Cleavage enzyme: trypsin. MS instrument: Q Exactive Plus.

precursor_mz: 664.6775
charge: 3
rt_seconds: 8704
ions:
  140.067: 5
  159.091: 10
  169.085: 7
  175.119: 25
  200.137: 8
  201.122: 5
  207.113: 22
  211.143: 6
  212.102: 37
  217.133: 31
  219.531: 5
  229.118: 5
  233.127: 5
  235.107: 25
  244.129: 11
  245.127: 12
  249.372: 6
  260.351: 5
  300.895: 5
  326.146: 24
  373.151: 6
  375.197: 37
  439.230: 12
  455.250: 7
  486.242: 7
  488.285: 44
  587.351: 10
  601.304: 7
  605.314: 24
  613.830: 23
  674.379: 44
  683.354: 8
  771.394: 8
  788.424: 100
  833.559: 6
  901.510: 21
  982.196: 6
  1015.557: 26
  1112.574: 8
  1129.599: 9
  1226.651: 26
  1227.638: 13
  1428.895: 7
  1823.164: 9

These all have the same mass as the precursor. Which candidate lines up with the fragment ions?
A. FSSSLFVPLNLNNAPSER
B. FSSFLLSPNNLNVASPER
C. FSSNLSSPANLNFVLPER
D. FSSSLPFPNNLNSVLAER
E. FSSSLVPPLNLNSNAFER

Selected: D, FSSSLPFPNNLNSVLAER.

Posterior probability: 99%
Assignments: 788.424 = y7+; 674.379 = y6+; 488.285 = y4+; 212.102 = int PN; 375.197 = y3+; 217.133 = int PF-CO; 1015.557 = y9+; 1226.651 = y11+; 175.119 = y1+; 235.107 = b2+; 605.314 = y11-NH3++; 326.146 = int PNN; 613.830 = y11++; 207.113 = a2+; 901.510 = y8+; 439.230 = int PNNL; 245.127 = int PF; 587.351 = y5+; 1129.599 = y10+; 1112.574 = y10-NH3+; 683.354 = int PFPNNL; 771.394 = y7-NH3+; 601.304 = b6-H2O+; 211.143 = int LP; 201.122 = int SL